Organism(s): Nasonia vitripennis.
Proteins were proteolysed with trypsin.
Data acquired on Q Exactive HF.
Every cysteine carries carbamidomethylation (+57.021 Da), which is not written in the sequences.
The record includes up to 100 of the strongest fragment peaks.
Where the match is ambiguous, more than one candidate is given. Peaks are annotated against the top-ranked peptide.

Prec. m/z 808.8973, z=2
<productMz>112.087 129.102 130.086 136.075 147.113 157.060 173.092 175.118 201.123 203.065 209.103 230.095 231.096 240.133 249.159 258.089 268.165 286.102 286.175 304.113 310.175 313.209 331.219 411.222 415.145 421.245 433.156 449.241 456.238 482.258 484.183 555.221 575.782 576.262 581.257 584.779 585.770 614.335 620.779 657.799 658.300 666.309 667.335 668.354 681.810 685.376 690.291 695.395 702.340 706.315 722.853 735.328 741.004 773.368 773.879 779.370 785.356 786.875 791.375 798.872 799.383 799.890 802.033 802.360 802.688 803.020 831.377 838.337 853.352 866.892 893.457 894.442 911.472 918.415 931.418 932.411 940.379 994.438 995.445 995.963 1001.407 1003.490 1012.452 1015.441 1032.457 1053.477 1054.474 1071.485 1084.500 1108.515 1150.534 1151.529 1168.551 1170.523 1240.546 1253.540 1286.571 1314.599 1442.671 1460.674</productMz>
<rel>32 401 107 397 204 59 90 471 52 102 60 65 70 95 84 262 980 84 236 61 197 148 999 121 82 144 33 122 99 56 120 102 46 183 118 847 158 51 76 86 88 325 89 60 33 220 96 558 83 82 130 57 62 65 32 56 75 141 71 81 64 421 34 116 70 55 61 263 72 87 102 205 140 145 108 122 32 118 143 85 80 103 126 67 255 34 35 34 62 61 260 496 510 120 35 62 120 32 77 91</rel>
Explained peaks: 331.219: y2; 268.165: b3-18; 584.779: y10(2+); 1168.551: y10; 1151.529: y10-17; 175.118: y1; 799.890: parent-18(2+); 136.075: immonium Y; 666.309: y11(2+); 258.089: int(PC); 1150.534: y10-18; 286.175: b3; 685.376: y6; 894.442: y8-17; 576.262: y10-17(2+); 313.209: y2-18; 421.245: a4; 911.472: y8; 722.853: y12(2+); 449.241: b4; 932.411: b8; 1286.571: b12; 484.183: int(PCPE); 581.257: int(PEAPAD); 555.221: int(PCPEA); 893.457: y8-18; 456.238: y8(2+); 240.133: int(APA); 173.092: b2; 658.300: y11-17(2+) 13C; 657.799: y11-17(2+); 706.315: b6; 1442.671: b13; 785.356: b7-18; 230.095: int(PC-28); 614.335: y5; 1054.474: y9-17; 112.087: immonium R-17
Peptide call: ATLYPCPEAPADRR
Conf.: 99%
Intensity explained: 60%
Backbone bonds with an ion: 8 of 13
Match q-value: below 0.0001
Protein match: V-type proton ATPase subunit a (100116803, A0A7M7H6T3)
Protein positions: 252-265
Order taken from the database: A1-T2, P5-C6, P7-E8, P10-D12
Further peaks fit a co-eluting peptide: SDTEKEYSLEAHNSEGYATYK (3+), giving 147.113: y1; 203.065: b2; 304.113: b3; 310.175: y2; 411.222: y3; 433.156: b4; 482.258: y4; 690.291: b6; 702.340: y6; 853.352: b7; 918.415: y8; 1032.457: y9; 1053.477: b9